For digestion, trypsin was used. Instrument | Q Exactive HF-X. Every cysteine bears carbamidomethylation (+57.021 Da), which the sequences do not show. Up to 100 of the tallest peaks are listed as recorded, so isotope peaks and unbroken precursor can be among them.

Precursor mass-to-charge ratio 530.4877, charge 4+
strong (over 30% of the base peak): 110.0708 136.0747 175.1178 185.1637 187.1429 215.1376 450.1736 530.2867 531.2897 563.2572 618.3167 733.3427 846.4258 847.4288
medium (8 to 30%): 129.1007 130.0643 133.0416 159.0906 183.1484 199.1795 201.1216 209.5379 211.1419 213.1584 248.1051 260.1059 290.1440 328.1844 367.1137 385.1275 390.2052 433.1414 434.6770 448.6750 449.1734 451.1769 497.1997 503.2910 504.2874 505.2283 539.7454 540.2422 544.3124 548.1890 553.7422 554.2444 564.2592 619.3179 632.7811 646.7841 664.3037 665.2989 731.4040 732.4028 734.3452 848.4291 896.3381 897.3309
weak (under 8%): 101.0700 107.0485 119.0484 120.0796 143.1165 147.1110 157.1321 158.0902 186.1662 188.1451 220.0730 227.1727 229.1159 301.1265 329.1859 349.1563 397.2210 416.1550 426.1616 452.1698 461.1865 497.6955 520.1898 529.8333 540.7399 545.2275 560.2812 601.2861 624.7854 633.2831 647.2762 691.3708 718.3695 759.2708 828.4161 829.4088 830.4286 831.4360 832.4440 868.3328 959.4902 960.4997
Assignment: CSHYPNHPLWYTLCDR, 99%
Monoisotopic mass: 2117.9200 Da
Precursor error: +0.8 ppm
Backbone bonds with an ion: 11 of 15
Protein match: Beta-galactosidase (lacZ, P00722)
Protein positions: 390-405
Organism: Escherichia coli
Measured neutral mass: 2117.922 Da
Order taken from the database: C1-H3, P5-H7
Peak assignments: 450.17 is y3; 136.07 is immonium Y; 563.26 is y4; 175.12 is y1; 110.07 is immonium H; 664.30 is y5; 448.68 is b7^2+; 553.74 is b9^2+; 159.09 is immonium W; 896.34 is b7; 548.19 is b4; 385.13 is b3; 554.24 is b9^2+ 13C; 451.18 is y3 13C; 564.26 is y4 13C; 290.14 is y2; 497.20 is b8^2+; 367.11 is b3-18; 646.78 is b10^2+; 449.17 is b7^2+ 13C; 133.04 is a1; 158.09 is y1-17; 545.23 is b9-17^2+; 647.28 is y5-17; 560.28 is internal-PLWY; 220.07 is a2; 397.22 is internal-PLW
Another precursor seems to contribute: TLLDIDNTR (2+, m/z 530.79): 215.14 is b2; 390.21 is y3; 618.32 is y5; 733.34 is y6; 846.43 is y7